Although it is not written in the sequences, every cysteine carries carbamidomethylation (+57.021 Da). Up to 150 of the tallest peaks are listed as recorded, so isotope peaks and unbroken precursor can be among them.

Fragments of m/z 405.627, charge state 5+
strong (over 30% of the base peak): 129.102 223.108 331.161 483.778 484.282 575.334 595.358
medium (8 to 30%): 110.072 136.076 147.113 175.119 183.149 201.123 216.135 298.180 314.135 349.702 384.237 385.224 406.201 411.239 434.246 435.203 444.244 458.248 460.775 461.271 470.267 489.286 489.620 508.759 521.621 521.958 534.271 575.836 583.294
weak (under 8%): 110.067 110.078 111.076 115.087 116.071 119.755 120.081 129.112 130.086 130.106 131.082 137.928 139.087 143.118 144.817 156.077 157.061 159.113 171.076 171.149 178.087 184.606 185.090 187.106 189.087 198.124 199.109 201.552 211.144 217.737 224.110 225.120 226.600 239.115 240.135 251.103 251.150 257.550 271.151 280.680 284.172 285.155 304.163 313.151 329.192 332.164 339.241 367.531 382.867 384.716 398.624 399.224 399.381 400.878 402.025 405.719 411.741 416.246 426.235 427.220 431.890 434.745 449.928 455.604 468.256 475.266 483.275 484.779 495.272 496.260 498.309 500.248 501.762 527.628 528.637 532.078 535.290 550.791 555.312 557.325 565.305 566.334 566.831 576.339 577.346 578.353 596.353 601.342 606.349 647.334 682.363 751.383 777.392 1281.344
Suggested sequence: KSDLDTSKPLSEKPITHK
Probability correct: 0.99
Also possible: none
Elemental formula: C88H150N24O30
Intensity explained: 38%
Backbone bonds with an ion: 12 of 17
Organism: Homo sapiens
Stretches of unproven order: K1-S2, S7-K8, P9-L10, S11-K13
Ion assignments:
129.102  y1-H2O+
331.161  b3+
595.358  y5+
575.334  y10++
110.072  imm H
489.286  y13+++
444.244  b4+
470.267  y8++
575.836  y10++ 13C
298.180  y5++
147.113  y1+
216.135  b2+
314.135  b3-NH3+
385.224  y3+
489.620  y13+++ 13C
130.086  y1-NH3+
527.628  y14+++
284.172  y2+
566.831  y10-NH3++
566.334  y10-H2O++
555.312  PLSEK internal
198.124  b2-H2O+
498.309  y4+
576.339  y10++ 13C2
427.220  b4-NH3+
402.025  parent-H2O^5
313.151  b3-H2O+
455.604  y12+++
332.164  b3+ 13C
130.106  y1-H2O+ 13C
426.235  b4-H2O+
199.109  b2-NH3+
339.241  KPL internal
111.076  imm H 13C

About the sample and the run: The specimen is from Homo sapiens. Enzyme used for proteolysis: trypsin. These are HCD spectra.